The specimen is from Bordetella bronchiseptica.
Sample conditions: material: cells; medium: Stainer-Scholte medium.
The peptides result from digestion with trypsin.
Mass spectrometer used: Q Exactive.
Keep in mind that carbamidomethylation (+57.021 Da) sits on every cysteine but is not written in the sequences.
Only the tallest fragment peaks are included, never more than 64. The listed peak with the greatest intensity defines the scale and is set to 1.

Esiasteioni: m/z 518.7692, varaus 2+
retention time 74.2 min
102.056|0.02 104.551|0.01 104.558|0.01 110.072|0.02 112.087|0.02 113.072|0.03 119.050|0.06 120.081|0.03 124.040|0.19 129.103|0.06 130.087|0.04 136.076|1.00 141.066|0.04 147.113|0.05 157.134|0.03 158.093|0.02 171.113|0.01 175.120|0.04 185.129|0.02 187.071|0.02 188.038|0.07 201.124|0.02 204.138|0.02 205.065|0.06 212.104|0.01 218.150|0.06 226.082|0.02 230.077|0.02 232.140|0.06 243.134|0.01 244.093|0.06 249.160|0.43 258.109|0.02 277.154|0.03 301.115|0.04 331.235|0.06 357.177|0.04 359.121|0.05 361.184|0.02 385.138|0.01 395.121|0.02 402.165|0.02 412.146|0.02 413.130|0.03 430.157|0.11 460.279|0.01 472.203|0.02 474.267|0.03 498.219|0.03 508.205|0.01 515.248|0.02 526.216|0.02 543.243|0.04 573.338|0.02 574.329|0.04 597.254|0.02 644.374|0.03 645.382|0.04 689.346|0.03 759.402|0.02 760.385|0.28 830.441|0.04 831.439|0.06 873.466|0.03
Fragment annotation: 136.076 = imm. Y, 249.160 = a2, 760.385 = y7, 430.157 = int ADNE, 218.150 = y2, 129.103 = y1-H2O, 244.093 = int NE, 331.235 = y3, 147.113 = y1, 359.121 = int DNE, 301.115 = int ADN, 357.177 = int NEL, 130.087 = y1-NH3, 277.154 = b2, 689.346 = y6, 873.466 = y8, 157.134 = int IA-CO, 187.071 = int AD, 201.124 = y2-NH3, 226.082 = int NE-H2O, 230.077 = int DN, 472.203 = int DNEL, 185.129 = int IA, 102.056 = imm. E, 243.134 = int EL, 460.279 = y4
Top hit: YIADNELAK (0.99)
Calculated monoisotopic mass: 1035.5237 Da
Explained intensity: 67%
Source protein: DNA gyrase subunit B (gyrB, A0ABR4RHH0)